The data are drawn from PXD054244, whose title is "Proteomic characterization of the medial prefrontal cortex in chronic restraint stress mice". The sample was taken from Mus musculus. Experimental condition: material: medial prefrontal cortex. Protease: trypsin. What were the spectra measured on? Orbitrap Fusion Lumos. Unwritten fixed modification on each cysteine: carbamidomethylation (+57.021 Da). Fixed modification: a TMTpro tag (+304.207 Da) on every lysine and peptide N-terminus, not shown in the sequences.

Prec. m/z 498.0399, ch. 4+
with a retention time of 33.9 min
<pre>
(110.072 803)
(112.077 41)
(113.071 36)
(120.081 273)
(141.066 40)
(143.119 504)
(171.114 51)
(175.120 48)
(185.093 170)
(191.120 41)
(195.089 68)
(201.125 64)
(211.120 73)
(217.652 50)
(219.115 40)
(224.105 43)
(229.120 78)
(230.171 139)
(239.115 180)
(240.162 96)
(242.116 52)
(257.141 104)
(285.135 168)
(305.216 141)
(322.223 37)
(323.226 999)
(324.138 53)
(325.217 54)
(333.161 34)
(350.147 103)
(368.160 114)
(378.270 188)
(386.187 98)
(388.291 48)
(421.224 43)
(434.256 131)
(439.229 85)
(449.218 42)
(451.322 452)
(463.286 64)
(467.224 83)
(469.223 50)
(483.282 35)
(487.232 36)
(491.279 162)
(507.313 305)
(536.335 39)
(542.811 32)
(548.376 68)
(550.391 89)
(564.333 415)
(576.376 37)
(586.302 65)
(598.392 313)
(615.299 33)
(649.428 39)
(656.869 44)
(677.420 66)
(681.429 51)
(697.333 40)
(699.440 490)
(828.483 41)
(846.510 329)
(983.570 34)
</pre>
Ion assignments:
451.322  y1 +K
598.392  y2 +F
699.440  y3 +T
846.510  y4 +F
983.570  y5 +H
542.811  y6(2+) +T
656.869  y8(2+) +VE
507.313  b2 +TT
564.333  b3 +G
677.420  b4 +I
217.652  y1-NH3(2+)
681.429  y3-H2O
483.282  y5-H2O(2+)
378.270  a1
536.335  a3
649.428  a4
143.119  GI-CO internal
171.114  GI internal
201.125  VE-CO internal
211.120  TH-CO internal
229.120  VE internal
239.115  TH internal
257.141  HF-CO internal
285.135  HF internal
350.147  ETH-H2O internal
368.160  ETH internal
386.187  THF internal
487.232  THFT internal
110.072  Imm-H
120.081  Imm-F
305.216  tag ion
Leading candidate: TTGIVETHFTFK
Estimated confidence: high, 99%
Mods: only the fixed ones
Error: +3.9 ppm
Share of listed intensity explained: 65%
Observed mass: 1988.130 Da